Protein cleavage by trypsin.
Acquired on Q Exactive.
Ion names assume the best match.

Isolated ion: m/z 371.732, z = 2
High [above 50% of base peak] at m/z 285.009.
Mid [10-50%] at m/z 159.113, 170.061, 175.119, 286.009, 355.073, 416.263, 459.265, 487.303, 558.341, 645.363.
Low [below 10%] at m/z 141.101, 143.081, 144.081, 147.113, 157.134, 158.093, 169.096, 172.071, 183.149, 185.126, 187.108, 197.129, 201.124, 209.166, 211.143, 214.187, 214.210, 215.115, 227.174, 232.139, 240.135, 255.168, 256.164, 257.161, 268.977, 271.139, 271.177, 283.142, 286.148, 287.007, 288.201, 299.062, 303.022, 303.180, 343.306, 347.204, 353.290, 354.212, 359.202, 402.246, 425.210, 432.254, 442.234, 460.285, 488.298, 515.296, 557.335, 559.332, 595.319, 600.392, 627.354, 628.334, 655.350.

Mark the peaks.
175.119	y1+ +R
232.139	y2+ +G
303.180	y3+ +A
416.263	y4+ +I
487.303	y5+ +A
600.392	y6+ +L
143.081	b2+ +AA
256.164	b3+ +L
158.093	y1-NH3+
215.115	y2-NH3+
286.148	y3-NH3+

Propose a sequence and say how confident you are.
AALAIAGR
Confidence: confident

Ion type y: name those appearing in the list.
y1, y2, y3, y4, y5 and y6.

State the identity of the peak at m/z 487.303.
The m/z 487.303 peak is y5+, meaning the last 5 residues (AIAGR), charge 1+.